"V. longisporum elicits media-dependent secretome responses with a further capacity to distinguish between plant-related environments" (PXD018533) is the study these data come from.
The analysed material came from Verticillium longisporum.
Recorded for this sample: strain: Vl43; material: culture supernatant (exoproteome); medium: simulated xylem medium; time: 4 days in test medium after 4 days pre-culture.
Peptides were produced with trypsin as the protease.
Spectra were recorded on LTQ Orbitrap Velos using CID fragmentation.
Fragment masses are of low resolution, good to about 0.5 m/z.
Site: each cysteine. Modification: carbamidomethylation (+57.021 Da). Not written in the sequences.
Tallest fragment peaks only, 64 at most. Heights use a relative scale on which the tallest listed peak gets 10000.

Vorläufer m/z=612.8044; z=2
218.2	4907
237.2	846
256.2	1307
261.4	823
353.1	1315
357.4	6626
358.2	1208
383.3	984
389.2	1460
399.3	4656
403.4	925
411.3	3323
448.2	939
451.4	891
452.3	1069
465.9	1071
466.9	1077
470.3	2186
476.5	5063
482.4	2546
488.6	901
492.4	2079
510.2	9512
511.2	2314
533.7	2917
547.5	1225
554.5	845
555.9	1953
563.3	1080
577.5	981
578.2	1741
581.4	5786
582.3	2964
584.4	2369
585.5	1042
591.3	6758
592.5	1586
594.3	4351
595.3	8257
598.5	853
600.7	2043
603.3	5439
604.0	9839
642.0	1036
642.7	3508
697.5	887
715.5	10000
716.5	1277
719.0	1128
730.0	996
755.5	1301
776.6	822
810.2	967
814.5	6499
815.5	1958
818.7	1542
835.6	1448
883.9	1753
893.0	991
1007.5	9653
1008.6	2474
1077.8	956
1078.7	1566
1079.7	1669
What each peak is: 218.2: y2, 715.5: y6, 814.5: y7, 476.5: y8++, 411.3: b4, 510.2: b5, 1007.5: b9, 697.5: y6-H2O, 256.2: b3-H2O, 492.4: b5-H2O, 591.3: b6-H2O, 383.3: a4, 604.0: p-H2O++, 511.2: b5 isotope, 592.5: b6-H2O isotope, 716.5: y6 isotope, 815.5: y7 isotope, 1008.6: b9 isotope
Leading candidate: TGDHVVPWDAK [99%]
Formula: C55H81N15O17 | Calculated monoisotopic mass: 1223.5935 Da | Observed mass: 1223.594 Da | Order not shown by the fragments: T1-D3, V6-D9, A10-K11